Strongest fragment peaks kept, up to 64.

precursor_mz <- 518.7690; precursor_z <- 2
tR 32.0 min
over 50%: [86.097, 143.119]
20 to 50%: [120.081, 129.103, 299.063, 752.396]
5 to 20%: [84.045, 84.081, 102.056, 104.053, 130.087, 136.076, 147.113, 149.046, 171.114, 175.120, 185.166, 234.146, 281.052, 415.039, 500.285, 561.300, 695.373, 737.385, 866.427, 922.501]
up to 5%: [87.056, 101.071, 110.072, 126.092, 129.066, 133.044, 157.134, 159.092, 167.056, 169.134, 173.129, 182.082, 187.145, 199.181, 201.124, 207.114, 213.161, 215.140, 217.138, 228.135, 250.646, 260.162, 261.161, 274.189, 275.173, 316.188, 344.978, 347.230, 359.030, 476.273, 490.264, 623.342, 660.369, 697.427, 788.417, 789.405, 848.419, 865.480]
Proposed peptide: GIENFEISK (99%)
Modified residues: none
Calculated monoisotopic mass: 1035.5237 Da
Precursor error: -0.2 ppm
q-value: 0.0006
Neutral mass: 1035.523 Da
Order not fixed by the main ion series: none
Peak labels:
* 84.05 = immonium E-H2O
* 84.08 = immonium K-NH3
* 86.10 = immonium L/I
* 87.06 = immonium N
* 102.06 = immonium E
* 120.08 = immonium F
* 129.10 = y1-H2O
* 130.09 = y1-NH3
* 143.12 = a2
* 147.11 = y1
* 171.11 = b2
* 173.13 = int(IS-CO)
* 201.12 = int(IS)
* 234.15 = y2
* 347.23 = y3
* 476.27 = y4
* 490.26 = y8(2+)
* 623.34 = y5
* 737.39 = y6
* 848.42 = y7-H2O
* 866.43 = y7

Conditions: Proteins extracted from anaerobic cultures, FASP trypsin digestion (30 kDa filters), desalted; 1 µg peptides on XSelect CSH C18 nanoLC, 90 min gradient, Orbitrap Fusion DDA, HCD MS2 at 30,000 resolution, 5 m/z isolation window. Cleaved with trypsin. The instrument in this experiment was Orbitrap Fusion Lumos; ions were fragmented by HCD.